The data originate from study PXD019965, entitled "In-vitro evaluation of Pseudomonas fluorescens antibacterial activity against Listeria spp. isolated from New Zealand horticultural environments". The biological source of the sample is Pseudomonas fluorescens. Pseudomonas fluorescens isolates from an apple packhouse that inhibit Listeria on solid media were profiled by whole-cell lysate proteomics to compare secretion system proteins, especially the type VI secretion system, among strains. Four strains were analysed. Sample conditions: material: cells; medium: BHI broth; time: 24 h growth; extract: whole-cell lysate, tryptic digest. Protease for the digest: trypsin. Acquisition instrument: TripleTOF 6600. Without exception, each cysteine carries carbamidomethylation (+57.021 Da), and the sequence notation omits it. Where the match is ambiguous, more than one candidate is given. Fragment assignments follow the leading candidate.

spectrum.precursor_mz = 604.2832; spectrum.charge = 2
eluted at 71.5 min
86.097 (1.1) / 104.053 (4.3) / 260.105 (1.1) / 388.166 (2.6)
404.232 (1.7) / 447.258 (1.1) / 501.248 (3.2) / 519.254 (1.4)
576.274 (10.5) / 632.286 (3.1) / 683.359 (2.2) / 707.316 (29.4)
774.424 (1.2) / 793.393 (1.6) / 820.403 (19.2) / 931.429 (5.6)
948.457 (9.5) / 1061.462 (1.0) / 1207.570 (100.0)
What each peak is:
- 404.23: y3+
- 519.25: y4+
- 576.27: y5+
- 707.32: y6+
- 820.40: y7+
- 948.46: y8+
- 260.11: b3+
- 388.17: b4+
- 501.25: b5+
- 632.29: b6+
- 1061.46: b10+
- 931.43: y8-NH3+
- 86.10: L/I immonium
- 104.05: M immonium
Call: AGMQIMGDWAK
Assignment confidence: very high
Lower-ranked matches: -
Calculated mass: 1206.5525 Da
Precursor error: -0.6 ppm
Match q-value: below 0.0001
Neutral mass: 1206.552 Da